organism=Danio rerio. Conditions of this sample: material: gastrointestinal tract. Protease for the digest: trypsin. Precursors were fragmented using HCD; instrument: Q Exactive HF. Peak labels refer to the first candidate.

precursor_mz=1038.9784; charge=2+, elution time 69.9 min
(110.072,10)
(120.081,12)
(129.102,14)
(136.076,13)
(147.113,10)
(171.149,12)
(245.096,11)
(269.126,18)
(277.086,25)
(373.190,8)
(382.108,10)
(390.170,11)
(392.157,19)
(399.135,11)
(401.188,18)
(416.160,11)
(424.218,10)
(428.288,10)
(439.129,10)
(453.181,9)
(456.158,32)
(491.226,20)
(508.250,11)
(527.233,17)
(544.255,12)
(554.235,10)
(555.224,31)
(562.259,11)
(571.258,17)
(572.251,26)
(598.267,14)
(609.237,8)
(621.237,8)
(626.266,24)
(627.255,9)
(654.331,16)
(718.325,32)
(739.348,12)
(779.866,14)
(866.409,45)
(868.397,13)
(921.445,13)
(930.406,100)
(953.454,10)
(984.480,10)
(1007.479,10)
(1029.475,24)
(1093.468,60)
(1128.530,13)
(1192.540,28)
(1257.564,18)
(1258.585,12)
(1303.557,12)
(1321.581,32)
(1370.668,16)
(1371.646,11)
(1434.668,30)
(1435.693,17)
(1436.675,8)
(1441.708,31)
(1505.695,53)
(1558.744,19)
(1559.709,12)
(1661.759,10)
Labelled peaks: 147.113 [y1], 424.218 [y3], 571.258 [y4], 718.325 [y5], 930.406 [y7], 1093.468 [y8], 1192.540 [y9], 1321.581 [y10], 1434.668 [y11], 1505.695 [y12], 953.454 [y16++], 269.126 [b3], 416.160 [b4], 572.251 [b6], 984.480 [b10], 129.102 [y1-H2O], 866.409 [y7-CH4SO], 1029.475 [y8-CH4SO], 1303.557 [y10-H2O], 1370.668 [y11-CH4SO], 1441.708 [y12-CH4SO], 921.445 [y16-CH4SO++], 399.135 [b4-NH3], 456.158 [b5-NH3], 508.250 [b6-CH4SO], 554.235 [b6-H2O], 555.224 [b6-NH3], 626.266 [b7-NH3], 739.348 [b8-NH3], 868.397 [b9-NH3], 544.255 [a6], 245.096 [int. PM[+15.9949]], 401.188 [int. PM[+15.9949]GV], 621.237 [int. PDFM[+15.9949]N], 120.081 [F immonium], 136.076 [Y immonium]
Peptide: NGPM[+15.9949]GVALEVYPDFM[+15.9949]NYK
Estimated confidence: firm
Next best: none in contention
Mods: oxidation on M4 and oxidation on M15; Calculated monoisotopic mass: 2075.9333 Da; Precursor mass error: +4.3 ppm; Matched intensity: 69%; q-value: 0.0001; Source protein: Dipeptidyl peptidase 1 (ctsc, Q6P2V1); Neutral mass: 2075.942 Da